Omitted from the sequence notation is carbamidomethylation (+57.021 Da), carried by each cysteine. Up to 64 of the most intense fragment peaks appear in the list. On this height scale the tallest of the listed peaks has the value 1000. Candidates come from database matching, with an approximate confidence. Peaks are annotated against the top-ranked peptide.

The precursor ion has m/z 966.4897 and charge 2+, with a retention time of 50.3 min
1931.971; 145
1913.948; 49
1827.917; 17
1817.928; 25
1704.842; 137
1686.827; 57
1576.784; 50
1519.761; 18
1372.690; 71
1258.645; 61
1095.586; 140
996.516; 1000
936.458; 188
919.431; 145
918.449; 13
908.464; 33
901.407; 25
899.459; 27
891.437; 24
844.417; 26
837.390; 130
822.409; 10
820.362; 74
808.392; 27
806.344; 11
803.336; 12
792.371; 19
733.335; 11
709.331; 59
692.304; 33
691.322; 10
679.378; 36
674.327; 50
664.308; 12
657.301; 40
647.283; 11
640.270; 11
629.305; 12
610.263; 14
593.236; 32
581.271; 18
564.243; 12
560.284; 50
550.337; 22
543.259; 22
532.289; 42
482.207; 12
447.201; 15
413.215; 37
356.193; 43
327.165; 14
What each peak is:
m/z 356.193: b3
m/z 413.215: b4
m/z 447.201: internal-QGFN
m/z 482.207: internal-GFNY
m/z 532.289: a5
m/z 543.259: b5-NH3
m/z 550.337: y4
m/z 560.284: b5
m/z 657.301: b6-NH3
m/z 674.327: b6
m/z 679.378: y5
m/z 820.362: b7-NH3
m/z 837.390: b7
m/z 844.417: y14-NH3^2
m/z 899.459: y7
m/z 908.464: a8
m/z 918.449: b8-H2O
m/z 919.431: b8-NH3
m/z 936.458: b8
m/z 996.516: y8
m/z 1095.586: y9
m/z 1258.645: y10
m/z 1372.690: y11
m/z 1519.761: y12
m/z 1576.784: y13
m/z 1686.827: y14-H2O
m/z 1704.842: y14
m/z 1817.928: y15
m/z 1931.971: prec
Possible peptides:
1) NIQGFNYVPGYEYVLR | high, 99%
Elemental formula: C91H130N22O25; Backbone bonds with an ion: 11 of 15; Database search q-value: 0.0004; Protein: DUF4377 domain-containing protein (D1632_09285, A0A3M7LDV6); Order taken from the database: G10-Y11, Y13-R16

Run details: The specimen is from Chryseobacterium nematophagum. Sample conditions: material: culture supernatant (secreted proteins); genotype: wild type; time: overnight culture; extract: TCA precipitation. Protease: trypsin. Run on timsTOF HT.